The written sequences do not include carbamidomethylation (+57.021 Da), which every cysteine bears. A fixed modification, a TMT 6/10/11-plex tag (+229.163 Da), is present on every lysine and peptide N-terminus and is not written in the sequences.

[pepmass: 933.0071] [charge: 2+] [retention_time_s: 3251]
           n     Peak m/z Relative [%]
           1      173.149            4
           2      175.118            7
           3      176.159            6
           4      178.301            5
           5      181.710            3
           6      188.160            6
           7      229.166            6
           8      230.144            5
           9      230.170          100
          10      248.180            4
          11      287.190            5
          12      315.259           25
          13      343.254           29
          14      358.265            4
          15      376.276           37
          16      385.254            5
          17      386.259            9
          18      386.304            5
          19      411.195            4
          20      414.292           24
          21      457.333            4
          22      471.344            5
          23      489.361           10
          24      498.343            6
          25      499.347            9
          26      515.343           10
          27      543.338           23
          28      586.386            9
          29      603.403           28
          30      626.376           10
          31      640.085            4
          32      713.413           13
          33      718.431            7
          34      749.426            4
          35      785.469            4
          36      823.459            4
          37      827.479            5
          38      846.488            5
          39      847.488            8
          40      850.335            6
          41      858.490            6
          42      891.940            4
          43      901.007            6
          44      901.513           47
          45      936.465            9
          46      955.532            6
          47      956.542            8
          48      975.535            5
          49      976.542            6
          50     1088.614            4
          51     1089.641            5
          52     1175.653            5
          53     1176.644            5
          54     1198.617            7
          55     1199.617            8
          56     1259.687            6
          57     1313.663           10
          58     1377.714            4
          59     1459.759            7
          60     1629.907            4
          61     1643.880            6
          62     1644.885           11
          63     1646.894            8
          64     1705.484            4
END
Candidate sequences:
- LAEM(ox)SLEQDNIK | 99%
Calculated mass: 1864.0018 Da
Mass error: -1.1 ppm
Explained intensity: 55%
Bonds covered: 11 of 11
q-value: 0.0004
Order not shown by the fragments: none
Identified fragments: 230.170 cleaved tag; 315.259 a1; 343.254 b1; 358.265 y1-H2O; 376.276 y1; 414.292 b2; 489.361 y2; 515.343 a3; 543.338 b3; 603.403 y3; 626.376 b4-CH4SO; 718.431 y4; 846.488 y5; 901.007 precursor-CH4SO²⁺; 955.532 b7-CH4SO; 975.535 y6; 976.542 y6 iso1; 1088.614 y7; 1175.653 y8; 1198.617 b9-CH4SO; 1199.617 b9-CH4SO iso1

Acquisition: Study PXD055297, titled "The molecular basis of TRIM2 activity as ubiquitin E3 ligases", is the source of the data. The study's record names Homo sapiens and Mus musculus. Protease for the digest: trypsin. The peptide ions were fragmented by HCD.